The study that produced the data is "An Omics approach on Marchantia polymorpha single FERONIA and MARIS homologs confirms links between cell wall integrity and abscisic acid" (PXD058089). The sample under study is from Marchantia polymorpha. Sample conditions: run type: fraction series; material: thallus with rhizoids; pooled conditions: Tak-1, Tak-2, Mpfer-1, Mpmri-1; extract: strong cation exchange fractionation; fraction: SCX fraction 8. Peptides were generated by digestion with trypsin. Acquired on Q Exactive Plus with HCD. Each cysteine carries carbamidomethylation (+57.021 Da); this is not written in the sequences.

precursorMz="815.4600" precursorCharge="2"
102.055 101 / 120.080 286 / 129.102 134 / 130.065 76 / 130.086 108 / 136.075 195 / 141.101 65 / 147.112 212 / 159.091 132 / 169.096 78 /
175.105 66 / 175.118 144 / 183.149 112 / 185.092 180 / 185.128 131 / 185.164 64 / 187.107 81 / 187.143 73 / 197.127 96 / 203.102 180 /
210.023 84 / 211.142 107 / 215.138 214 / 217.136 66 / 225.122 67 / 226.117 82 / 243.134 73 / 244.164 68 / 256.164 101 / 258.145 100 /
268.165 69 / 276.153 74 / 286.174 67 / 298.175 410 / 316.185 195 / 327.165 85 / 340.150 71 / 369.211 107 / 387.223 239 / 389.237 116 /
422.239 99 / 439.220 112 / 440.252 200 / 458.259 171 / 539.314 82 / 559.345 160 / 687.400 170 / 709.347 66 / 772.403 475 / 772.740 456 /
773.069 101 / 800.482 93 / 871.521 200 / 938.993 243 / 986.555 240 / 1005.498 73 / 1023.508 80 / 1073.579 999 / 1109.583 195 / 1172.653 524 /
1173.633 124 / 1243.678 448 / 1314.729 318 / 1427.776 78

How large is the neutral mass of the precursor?
Multiplying (m/z − 1.00728) by 2 gives a neutral mass of 1628.905 Da.

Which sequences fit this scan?
TTLAAVSDALQKGLLE (high, 99%)

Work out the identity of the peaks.
imm. E = 102.055, int(VS-H2O) = 169.096, a2 = 175.105, b2-H2O = 185.092, int(LA) = 185.128, int(VS) = 187.107, int(TL-CO) = 187.143, int(TL-H2O) = 197.127, b2 = 203.102, int(TL) = 215.138, y2-H2O = 243.134, int(LAA) = 256.164, int(AVS) = 258.145, int(TLA-H2O) = 268.165, int(TLA) = 286.174, b3-H2O = 298.175, b3 = 316.185, b4-H2O = 369.211, b4 = 387.223, b5-H2O = 440.252, b5 = 458.259, b6-H2O = 539.314, y5 = 559.345, y6 = 687.400, y7 = 800.482, y8 = 871.521, y9 = 986.555, y10 = 1073.579, y11 = 1172.653, y12 = 1243.678, y13 = 1314.729

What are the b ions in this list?
b2, b3, b4 and b5.